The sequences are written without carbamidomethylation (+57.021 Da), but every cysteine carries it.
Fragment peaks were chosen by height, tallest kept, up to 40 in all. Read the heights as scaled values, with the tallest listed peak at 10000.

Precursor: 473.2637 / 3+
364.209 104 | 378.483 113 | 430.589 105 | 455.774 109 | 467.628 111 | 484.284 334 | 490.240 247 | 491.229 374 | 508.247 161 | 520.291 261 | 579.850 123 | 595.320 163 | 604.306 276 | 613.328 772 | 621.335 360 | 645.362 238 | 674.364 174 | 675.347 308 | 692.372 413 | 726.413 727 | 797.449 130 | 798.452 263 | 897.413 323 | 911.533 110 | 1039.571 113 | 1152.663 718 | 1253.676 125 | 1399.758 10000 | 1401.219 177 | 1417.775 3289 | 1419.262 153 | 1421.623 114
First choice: QHIELALEK[Lactyl]HK, probability 90%
Mods: lactylation on K9 | Molecular formula: C63H104N18O19 | Theoretical neutral mass: 1416.7725 Da | Precursor error: -2.3 ppm | Share of listed intensity explained: 44% | Cleavages seen: 8 of 10 | Organism: Mus musculus | Measured neutral mass: 1416.769 Da | Stretches of unproven order: K9-K11
Fragment matches:
484.284	y(3) +K[Lactyl]HK
613.328	y(4) +E
726.413	y(5) +L
797.449	y(6) +A
455.774	y(7)++ +L
1039.571	y(8) +E
520.291	y(8)++
1152.663	y(9) +I
645.362	y(10)++ +H
508.247	b(4)
621.335	b(5) +L
692.372	b(6) +A
595.320	y(4)-H2O
490.240	b(4)-H2O
491.229	b(4)-NH3
604.306	b(5)-NH3
674.364	b(6)-H2O
675.347	b(6)-NH3
1253.676	b(10)-H2O
1417.775	precursor

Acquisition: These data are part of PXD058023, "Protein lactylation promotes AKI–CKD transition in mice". The sample under study is from Mus musculus. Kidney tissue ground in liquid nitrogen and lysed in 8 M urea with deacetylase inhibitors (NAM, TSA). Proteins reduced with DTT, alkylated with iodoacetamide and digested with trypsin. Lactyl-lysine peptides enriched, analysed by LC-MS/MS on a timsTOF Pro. Recorded for this sample: material: kidney. Protein digestion was performed with trypsin. Data acquired on timsTOF Pro. The peak lists were processed by MaxQuant, which moves fragments of known charge to their 1+ m/z.